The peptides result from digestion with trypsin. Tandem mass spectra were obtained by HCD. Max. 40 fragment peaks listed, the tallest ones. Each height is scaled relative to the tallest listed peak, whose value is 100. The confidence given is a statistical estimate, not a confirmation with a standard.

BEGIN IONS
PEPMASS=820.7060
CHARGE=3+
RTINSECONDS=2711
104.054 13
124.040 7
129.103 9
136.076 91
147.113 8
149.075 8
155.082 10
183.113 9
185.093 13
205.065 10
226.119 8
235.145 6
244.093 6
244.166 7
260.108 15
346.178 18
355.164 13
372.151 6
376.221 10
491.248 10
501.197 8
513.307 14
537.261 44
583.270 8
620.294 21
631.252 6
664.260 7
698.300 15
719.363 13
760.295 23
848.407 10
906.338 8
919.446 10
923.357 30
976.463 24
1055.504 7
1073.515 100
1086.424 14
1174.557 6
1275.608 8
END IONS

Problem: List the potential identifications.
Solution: MQDQQEYYVTTPGAEVEDTQK
Conf.: 99%

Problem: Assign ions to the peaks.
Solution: y10 (1073.515), immonium Y (136.076), y10++ (537.261), b7 (923.357), y9 (976.463), b6 (760.295), y5 (620.294), b2 (260.108), b8 (1086.424), PGAE internal (355.164), y6 (719.363), immonium M (104.054), y4 (491.248), y3 (376.221), y7 (848.407), y8 (919.446), PG internal (155.082), y1-H2O (129.103), PGA internal (226.119), DQQE internal (501.197), y1 (147.113), y12 (1275.608), b7-NH3 (906.338), y10-H2O (1055.504), QD internal (244.093), b5 (631.252), y11 (1174.557), QDQ internal (372.151)